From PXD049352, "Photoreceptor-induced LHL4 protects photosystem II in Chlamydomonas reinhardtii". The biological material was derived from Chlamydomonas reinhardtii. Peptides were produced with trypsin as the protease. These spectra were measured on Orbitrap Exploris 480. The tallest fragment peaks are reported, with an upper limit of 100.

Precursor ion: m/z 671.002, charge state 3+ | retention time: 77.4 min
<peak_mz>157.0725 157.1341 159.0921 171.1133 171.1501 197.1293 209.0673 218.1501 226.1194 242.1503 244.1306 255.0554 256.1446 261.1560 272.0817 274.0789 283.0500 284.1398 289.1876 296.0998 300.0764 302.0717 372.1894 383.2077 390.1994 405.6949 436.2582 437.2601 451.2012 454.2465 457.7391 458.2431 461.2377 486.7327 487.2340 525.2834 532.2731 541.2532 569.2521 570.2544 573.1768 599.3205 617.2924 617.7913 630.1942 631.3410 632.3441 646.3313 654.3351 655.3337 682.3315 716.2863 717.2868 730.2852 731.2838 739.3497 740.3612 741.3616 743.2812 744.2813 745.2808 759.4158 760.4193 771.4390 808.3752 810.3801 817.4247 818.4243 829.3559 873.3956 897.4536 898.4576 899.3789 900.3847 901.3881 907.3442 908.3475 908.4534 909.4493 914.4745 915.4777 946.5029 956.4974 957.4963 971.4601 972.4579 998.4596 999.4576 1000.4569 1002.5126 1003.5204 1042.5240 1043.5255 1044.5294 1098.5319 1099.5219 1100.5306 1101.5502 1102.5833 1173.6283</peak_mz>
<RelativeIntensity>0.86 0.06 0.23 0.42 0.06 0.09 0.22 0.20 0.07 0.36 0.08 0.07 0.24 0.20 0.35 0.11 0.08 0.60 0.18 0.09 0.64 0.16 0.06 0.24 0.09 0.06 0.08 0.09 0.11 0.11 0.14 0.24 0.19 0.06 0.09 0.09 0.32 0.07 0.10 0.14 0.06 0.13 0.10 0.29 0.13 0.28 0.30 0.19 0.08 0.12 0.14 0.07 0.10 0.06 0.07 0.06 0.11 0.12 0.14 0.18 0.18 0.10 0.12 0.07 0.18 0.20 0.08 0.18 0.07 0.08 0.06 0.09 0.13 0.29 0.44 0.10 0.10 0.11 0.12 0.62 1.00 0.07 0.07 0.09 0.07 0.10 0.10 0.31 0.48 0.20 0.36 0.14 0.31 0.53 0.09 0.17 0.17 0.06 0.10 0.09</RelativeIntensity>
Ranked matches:
  AVC(cam)THLGC(cam)VVPWVAAENK (prob. 99%)
Molecular formula: C88H139N25O25S2; Explained intensity: 20%; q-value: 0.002; From protein: Cytochrome b6-f complex iron-sulfur subunit, chloroplastic (petC, P49728); Residues: 132-149; Organism: Chlamydomonas reinhardtii; Neutral mass: 2009.984 Da; Peptide ends: one end was not made by the enzyme; Residues whose order the peaks leave open: A1-V2, C3-H5, N17-K18
Ions assigned: 159.0921 = W immonium; 171.1133 = b2; 244.1306 = y2-NH3; 261.1560 = y2; 372.1894 = y3-H2O; 390.1994 = y3; 457.7391 = y8^2; 461.2377 = y4; 532.2731 = y5; 541.2532 = a5; 569.2521 = b5; 631.3410 = y6; 654.3351 = a6; 682.3315 = b6; 739.3497 = b7; 740.3612 = b13^2; 817.4247 = y7; 897.4536 = y8-NH3; 899.3789 = b8; 914.4745 = y8; 998.4596 = b9